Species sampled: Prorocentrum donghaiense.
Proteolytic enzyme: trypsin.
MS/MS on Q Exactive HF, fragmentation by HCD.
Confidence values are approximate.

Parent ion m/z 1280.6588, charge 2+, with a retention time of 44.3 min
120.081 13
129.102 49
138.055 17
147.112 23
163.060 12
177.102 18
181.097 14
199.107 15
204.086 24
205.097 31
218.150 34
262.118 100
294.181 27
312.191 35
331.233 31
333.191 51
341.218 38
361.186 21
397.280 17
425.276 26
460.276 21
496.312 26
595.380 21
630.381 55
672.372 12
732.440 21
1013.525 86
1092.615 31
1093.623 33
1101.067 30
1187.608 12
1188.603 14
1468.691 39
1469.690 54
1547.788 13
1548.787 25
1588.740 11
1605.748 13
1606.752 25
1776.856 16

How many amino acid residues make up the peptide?
The peptide is 25 residues long.

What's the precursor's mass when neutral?
Applying (m/z − 1.00728) × 2 yields 2559.303 Da.

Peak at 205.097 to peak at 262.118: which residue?
The spacing of 57.021 matches glycine (G), whose residue mass is 57.021.

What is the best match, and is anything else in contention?
GFGVPTLIAVHPENDPNGDGLEIAK
How sure: 99%

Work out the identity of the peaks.
120.081 = immonium F | 129.102 = y1-18 | 147.112 = y1 | 177.102 = a2 | 181.097 = int. PT-18 | 199.107 = int. PT | 205.097 = b2 | 218.150 = y2 | 262.118 = b3 | 294.181 = int. PTL-18 | 312.191 = int. PTL | 331.233 = y3 | 333.191 = a4 | 361.186 = b4 | 397.280 = int. LIAV | 425.276 = int. PTLI | 460.276 = y4 | 496.312 = int. PTLIA | 595.380 = int. PTLIAV | 630.381 = y6 | 672.372 = b7 | 1013.525 = y10 | 1092.615 = b11 | 1093.623 = b11 13C | 1468.691 = y14 | 1469.690 = y14 13C | 1547.788 = b15 | 1605.748 = y15 | 1606.752 = y15 13C